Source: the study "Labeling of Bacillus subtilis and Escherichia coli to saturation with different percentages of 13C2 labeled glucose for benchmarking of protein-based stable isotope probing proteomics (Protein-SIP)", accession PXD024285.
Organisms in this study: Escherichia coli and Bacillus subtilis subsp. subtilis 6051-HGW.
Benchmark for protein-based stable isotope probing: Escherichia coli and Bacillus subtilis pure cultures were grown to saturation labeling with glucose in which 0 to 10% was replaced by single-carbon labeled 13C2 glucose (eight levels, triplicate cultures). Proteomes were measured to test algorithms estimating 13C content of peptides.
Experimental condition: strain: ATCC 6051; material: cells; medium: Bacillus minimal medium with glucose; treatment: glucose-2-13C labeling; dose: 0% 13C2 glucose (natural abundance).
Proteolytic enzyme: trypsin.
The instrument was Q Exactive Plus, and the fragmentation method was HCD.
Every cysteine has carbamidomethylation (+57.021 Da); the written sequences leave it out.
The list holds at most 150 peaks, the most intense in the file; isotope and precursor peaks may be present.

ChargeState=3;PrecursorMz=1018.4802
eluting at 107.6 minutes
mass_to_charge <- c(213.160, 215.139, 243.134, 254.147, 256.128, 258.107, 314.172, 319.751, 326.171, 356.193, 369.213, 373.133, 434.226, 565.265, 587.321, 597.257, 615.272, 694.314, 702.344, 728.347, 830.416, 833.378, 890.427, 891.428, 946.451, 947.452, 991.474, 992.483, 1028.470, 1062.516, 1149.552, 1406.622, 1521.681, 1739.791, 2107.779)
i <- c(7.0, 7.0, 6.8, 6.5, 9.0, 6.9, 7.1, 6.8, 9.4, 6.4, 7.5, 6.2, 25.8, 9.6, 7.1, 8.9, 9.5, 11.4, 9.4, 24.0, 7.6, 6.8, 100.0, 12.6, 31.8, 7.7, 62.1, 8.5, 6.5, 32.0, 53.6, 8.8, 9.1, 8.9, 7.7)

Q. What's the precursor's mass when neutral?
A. It comes to 3052.419 Da, via (m/z − 1.00728) × 3.

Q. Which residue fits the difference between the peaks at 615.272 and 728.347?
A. Taking the difference yields 113.075, in agreement with leucine or isoleucine (L/I), residue mass 113.084.

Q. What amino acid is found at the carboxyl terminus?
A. Lysine (K).

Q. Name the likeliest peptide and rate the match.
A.
* AELEGDIFAPSAIAFDEQSATPVEMSAEK (confidence 99%)

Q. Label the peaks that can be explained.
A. 890.427 is y8; 991.474 is y9; 1149.552 is y11; 1062.516 is y10; 946.451 is b9; 434.226 is y4; 728.347 is b7; 891.428 is y8 isotope; 694.314 is y6; 565.265 is y5; 615.272 is b6; 326.171 is internal PVE; 1521.681 is y14; 256.128 is internal APS; 597.257 is b6-H2O; 1739.791 is y16; 1406.622 is y13; 992.483 is y9 isotope; 947.452 is b9 isotope; 369.213 is internal PSAI; 587.321 is internal PSAIAF; 314.172 is b3; 215.139 is internal EL-CO; 258.107 is internal EQ; 243.134 is internal EL

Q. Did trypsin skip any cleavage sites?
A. Zero missed sites.

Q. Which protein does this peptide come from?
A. NADPH dehydrogenase (namA, P54550, Bacillus subtilis), residues 110 to 138.